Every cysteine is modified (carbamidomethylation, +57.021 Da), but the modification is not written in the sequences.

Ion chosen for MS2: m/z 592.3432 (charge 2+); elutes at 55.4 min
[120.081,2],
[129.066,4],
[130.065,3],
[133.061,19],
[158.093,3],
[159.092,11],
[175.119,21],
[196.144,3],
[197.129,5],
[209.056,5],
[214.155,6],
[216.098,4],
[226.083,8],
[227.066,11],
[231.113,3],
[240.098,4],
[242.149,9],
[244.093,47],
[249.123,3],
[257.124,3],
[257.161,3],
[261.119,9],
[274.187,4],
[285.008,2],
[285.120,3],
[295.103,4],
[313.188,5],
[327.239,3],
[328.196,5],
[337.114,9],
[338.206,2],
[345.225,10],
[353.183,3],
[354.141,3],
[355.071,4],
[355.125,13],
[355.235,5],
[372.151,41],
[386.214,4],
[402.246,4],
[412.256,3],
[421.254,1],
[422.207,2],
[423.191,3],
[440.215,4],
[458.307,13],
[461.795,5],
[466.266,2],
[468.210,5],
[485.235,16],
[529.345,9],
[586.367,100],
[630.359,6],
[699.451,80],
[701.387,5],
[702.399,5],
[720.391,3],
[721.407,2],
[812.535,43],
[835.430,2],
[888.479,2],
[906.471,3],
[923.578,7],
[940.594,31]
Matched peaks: 175.119 = y1 +R, 274.187 = y2 +V, 345.225 = y3 +A, 458.307 = y4 +I, 529.345 = y5 +A, 586.367 = y6 +G, 699.451 = y7 +L, 812.535 = y8 +L, 940.594 = y9 +Q, 244.093 = b2 +DQ, 372.151 = b3 +Q, 485.235 = b4 +L, 158.093 = y1-NH3, 257.161 = y2-NH3, 328.196 = y3-NH3, 226.083 = b2-H2O, 227.066 = b2-NH3, 354.141 = b3-H2O, 355.125 = b3-NH3, 468.210 = b4-NH3, 216.098 = a2, 129.066 = int GA, 214.155 = int QL-CO, 242.149 = int QL, 257.124 = int QQ, 313.188 = int GAIA, 355.235 = int QLL, 412.256 = int QLLG
Plausible peptides:
1. DQQLLGAIAVR (99%)
Modified residues: none | Molecular formula: C51H90N16O16 | Theoretical neutral mass: 1182.6721 Da | Precursor mass error: -0.2 ppm | Intensity explained: 77% | Backbone bonds with an ion: 9 of 10 | Species: Mycobacterium tuberculosis | Residues the ladder does not order: D1-Q2

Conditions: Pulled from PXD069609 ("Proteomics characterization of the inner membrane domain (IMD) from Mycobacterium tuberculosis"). Organism: Mycobacterium tuberculosis TBR27. Membrane domains of Mycobacterium tuberculosis were separated by sucrose density gradient into the inner membrane domain (IMD) and the conventional plasma membrane-cell wall fraction (PM-CW). Proteomes were compared in biological triplicates. A separate IP experiment used PyrD-HA to purify IMD vesicles, with wild-type as negative control. Sample conditions: material: inner membrane domain fraction; medium: Middlebrook 7H9 with OADC. Proteolysis was carried out with trypsin. MS used: Q Exactive.